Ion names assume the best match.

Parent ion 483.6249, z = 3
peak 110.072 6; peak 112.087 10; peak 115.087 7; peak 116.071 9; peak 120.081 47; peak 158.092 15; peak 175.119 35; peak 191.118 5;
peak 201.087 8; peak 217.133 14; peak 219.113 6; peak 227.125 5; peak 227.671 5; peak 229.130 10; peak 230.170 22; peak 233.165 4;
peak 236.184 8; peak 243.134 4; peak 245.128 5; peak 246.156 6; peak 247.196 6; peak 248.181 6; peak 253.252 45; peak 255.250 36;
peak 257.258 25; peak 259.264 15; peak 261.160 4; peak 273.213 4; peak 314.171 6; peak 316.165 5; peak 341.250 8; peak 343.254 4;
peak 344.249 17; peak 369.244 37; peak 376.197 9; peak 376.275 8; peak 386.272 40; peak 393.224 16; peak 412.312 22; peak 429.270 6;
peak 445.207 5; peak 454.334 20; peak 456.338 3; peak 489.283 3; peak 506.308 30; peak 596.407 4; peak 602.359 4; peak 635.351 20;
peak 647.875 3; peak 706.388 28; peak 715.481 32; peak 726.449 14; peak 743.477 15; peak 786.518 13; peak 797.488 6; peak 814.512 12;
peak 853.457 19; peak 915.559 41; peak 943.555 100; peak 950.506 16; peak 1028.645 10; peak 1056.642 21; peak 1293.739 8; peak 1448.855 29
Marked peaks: 175.119 [y1] | 246.156 [y2] | 393.224 [y3] | 506.308 [y4] | 635.351 [y5] | 706.388 [y6] | 853.457 [y7] | 950.506 [y8] | 386.272 [b1] | 596.407 [b3] | 743.477 [b4] | 814.512 [b5] | 943.555 [b6] | 1056.642 [b7] | 602.359 [b8^2] | 158.092 [y1-NH3] | 229.130 [y2-NH3] | 376.197 [y3-NH3] | 489.283 [y4-NH3] | 726.449 [b4-NH3] | 797.488 [b5-NH3] | 715.481 [a4] | 786.518 [a5] | 915.559 [a6] | 1028.645 [a7] | 1448.855 [p] | 191.118 [int(FA-CO)] | 201.087 [int(AE)] | 217.133 [int(PF-CO)] | 219.113 [int(FA)] | 233.165 [int(LF-CO)] | 243.134 [int(EL)] | 245.128 [int(PF)] | 261.160 [int(LF)] | 314.171 [int(AEL)] | 316.165 [int(PFA)] | 445.207 [int(PFAE)] | 112.087 [immonium R-NH3] | 120.081 [immonium F] | 230.170 [whole tag]
Call: (+229.16)-RIPFAELFAR (99%)
PTMs: a TMT 6/10/11-plex tag on the N-terminus
Precursor error: +1.8 ppm
Backbone bonds with an ion: 9 of 9
From protein: mitochondrial processing peptidase (KIW84_034697, A0A9D4Y4M4)
Species: Pisum sativum
Neutral mass: 1447.853 Da
Stretches of unproven order: none

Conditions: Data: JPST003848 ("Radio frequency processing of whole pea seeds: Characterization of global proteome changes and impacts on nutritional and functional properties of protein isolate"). Taxonomy: Lathyrus oleraceus subsp. oleraceus. Conditions of this sample: material: seed protein isolate. Protein cleavage by trypsin. Note that the instrument was Q Exactive.